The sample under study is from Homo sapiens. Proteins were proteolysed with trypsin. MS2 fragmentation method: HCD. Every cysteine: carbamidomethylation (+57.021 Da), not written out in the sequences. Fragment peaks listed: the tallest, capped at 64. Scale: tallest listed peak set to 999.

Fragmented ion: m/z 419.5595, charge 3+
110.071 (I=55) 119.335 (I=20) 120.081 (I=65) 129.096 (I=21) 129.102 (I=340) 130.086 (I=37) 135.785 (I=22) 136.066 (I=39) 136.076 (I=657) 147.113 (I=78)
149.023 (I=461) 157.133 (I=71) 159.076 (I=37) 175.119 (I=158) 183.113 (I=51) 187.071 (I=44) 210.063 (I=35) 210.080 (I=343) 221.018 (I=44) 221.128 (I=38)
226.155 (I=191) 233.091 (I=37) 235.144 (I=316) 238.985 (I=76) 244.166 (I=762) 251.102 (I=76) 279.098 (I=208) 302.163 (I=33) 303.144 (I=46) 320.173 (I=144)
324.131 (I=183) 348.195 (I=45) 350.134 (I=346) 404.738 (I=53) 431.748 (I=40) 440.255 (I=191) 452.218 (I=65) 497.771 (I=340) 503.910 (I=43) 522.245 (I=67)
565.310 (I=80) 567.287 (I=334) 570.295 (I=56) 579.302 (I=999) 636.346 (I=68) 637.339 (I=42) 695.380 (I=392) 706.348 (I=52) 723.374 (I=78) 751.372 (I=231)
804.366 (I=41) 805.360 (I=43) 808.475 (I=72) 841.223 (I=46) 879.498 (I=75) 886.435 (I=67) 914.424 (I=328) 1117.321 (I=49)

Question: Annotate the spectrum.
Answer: 110.071 (immonium H); 129.102 (y1-H2O); 130.086 (y1-NH3); 136.076 (immonium Y); 147.113 (y1); 159.076 (int(DA-CO)); 187.071 (int(DA)); 226.155 (y2-H2O); 235.144 (a2); 244.166 (y2); 251.102 (int(YD-CO)); 279.098 (int(YD)); 324.131 (int(DAH)); 348.195 (y6²⁺); 350.134 (int(YDA)); 404.738 (y7²⁺); 431.748 (y8-NH3²⁺); 440.255 (y8²⁺); 497.771 (y9²⁺); 567.287 (y5); 570.295 (y10-H2O²⁺); 579.302 (y10²⁺); 695.380 (y6); 808.475 (y7); 879.498 (y8)

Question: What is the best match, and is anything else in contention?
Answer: VYDALKDAHPK (confident, 99%)

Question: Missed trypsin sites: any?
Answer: 1 (after K6).

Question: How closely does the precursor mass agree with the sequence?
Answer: By calculation the m/z is 419.5593, which means an error of +0.5 ppm.

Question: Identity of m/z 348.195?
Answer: It is y6²⁺ at m/z 348.195: the last 6 residues (KDAHPK), charge 2+.

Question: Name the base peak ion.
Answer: The ion y10²⁺ gives the peak at m/z 579.302; it corresponds to the last 10 residues (YDALKDAHPK), charge 2+.